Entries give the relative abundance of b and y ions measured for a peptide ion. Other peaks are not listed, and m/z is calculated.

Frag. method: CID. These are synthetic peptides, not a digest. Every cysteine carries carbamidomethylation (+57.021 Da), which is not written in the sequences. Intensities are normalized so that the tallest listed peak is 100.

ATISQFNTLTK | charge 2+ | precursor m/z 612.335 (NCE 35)
173.092 / 1% b2,
248.160 / 9% y2,
286.176 / 3% b3,
361.245 / 7% y3,
362.205 / 1% y6 2+,
373.208 / 10% b4,
426.235 / 3% y7 2+,
462.292 / 14% y4,
469.751 / 5% y8 2+,
501.267 / 14% b5,
526.293 / 81% y9 2+,
576.335 / 35% y5,
576.817 / 35% y10 2+,
648.335 / 9% b6,
723.404 / 77% y6,
762.378 / 5% b7,
851.462 / 34% y7,
863.426 / 4% b8,
938.494 / 100% y8,
976.510 / 8% b9,
1051.578 / 20% y9,
1077.557 / 7% b10,
1152.626 / 1% y10

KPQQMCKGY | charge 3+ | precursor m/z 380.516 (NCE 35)
177.610 / 2% b3 2+,
182.081 / 39% y1,
184.102 / 2% y3 2+,
226.155 / 77% b2,
239.103 / 1% y2,
241.640 / 24% b4 2+,
264.118 / 11% y4 2+,
329.638 / 20% y5 2+,
354.214 / 18% b3,
367.198 / 9% y3,
387.175 / 6% b6 2+,
393.667 / 33% y6 2+,
451.223 / 12% b7 2+,
457.697 / 100% y7 2+,
479.733 / 94% b8 2+,
482.272 / 48% b4,
506.223 / 7% y8 2+,
527.228 / 98% y4,
613.313 / 3% b5,
658.269 / 28% y5,
786.327 / 2% y6

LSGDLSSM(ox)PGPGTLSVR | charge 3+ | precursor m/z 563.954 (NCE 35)
175.119 / 4% y1,
181.113 / 1% y3 2+,
201.123 / 13% b2,
258.145 / 2% b3,
274.187 / 1% y2,
288.179 / 18% y5 2+,
361.219 / 13% y3,
365.216 / 7% y7 2+,
373.172 / 18% b4,
393.727 / 3% y8 2+,
442.253 / 34% y9 2+,
474.303 / 7% y4,
486.256 / 44% b5,
515.771 / 12% y10 2+,
559.287 / 1% y11 2+,
573.288 / 14% b6,
575.351 / 5% y5,
602.803 / 8% y12 2+,
632.373 / 4% y6,
659.345 / 10% y13 2+,
660.320 / 15% b7,
729.425 / 30% y7,
745.369 / 17% y15 2+,
786.447 / 11% y8,
807.355 / 100% b8,
883.500 / 13% y9,
904.408 / 1% b9,
961.430 / 25% b10,
1030.535 / 1% y10,
1058.482 / 1% b11,
1216.551 / 1% b13

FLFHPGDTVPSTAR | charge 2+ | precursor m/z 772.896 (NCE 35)
246.156 / 1% y2,
261.160 / 1% b2,
347.204 / 2% y3,
366.206 / 1% y7 2+,
408.228 / 1% b3,
423.719 / 1% y8 2+,
434.236 / 4% y4,
452.230 / 1% y9 2+,
458.222 / 1% b8 2+,
500.757 / 5% y10 2+,
531.289 / 13% y5,
545.287 / 21% b4,
556.282 / 1% b10 2+,
569.286 / 12% y11 2+,
599.798 / 3% b11 2+,
630.357 / 3% y6,
642.340 / 8% b5,
642.820 / 8% y12 2+,
650.322 / 1% b12 2+,
685.841 / 1% b13 2+,
699.361 / 4% b6,
699.362 / 4% y13 2+,
731.405 / 16% y7,
814.388 / 8% b7,
846.432 / 3% y8,
903.453 / 9% y9,
915.436 / 1% b8,
1000.506 / 100% y10,
1014.504 / 6% b9,
1111.557 / 1% b10,
1137.565 / 4% y11,
1198.589 / 3% b11,
1284.633 / 2% y12,
1299.637 / 1% b12,
1370.674 / 1% b13,
1397.717 / 3% y13

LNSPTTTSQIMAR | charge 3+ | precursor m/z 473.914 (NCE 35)
175.119 / 4% y1,
189.102 / 2% y3 2+,
228.134 / 13% b2,
246.156 / 34% y2,
309.673 / 13% y5 2+,
315.166 / 2% b3,
353.189 / 19% y6 2+,
377.197 / 100% y3,
403.713 / 13% y7 2+,
412.219 / 4% b4,
454.237 / 13% y8 2+,
490.281 / 81% y4,
504.761 / 22% y9 2+,
513.267 / 50% b5,
596.803 / 14% y11 2+,
614.314 / 11% b6,
618.339 / 30% y5,
705.371 / 9% y6,
715.362 / 3% b7,
802.394 / 2% b8,
806.419 / 1% y7,
907.467 / 1% y8,
930.453 / 6% b9,
1043.537 / 1% b10